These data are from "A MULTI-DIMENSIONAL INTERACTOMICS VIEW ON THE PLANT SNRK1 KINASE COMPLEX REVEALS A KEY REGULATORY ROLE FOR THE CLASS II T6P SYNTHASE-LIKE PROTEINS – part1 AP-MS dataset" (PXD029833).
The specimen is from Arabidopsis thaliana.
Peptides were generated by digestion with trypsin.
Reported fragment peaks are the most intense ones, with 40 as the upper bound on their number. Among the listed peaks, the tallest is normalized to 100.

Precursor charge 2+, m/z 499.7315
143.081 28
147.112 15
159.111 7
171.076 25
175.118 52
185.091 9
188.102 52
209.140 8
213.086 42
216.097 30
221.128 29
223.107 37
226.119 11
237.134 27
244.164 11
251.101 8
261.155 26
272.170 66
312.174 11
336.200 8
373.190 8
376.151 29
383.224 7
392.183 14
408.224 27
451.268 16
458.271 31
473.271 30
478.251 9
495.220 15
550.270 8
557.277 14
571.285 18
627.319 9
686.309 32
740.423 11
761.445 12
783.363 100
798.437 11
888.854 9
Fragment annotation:
- y1, 147.11
- a2, 188.10
- b2, 216.10
- y2, 261.16
- int(PDY), 376.15
- y6 2+, 392.18
- y3, 408.22
- y4, 571.29
- y5, 686.31
- y6, 783.36
Candidate peptides: {"NTPDYFNK": "very high, 99%"}
PTMs: none
Formula: C45H63N11O15
Error: -2.1 ppm
Bonds covered: 6 of 7
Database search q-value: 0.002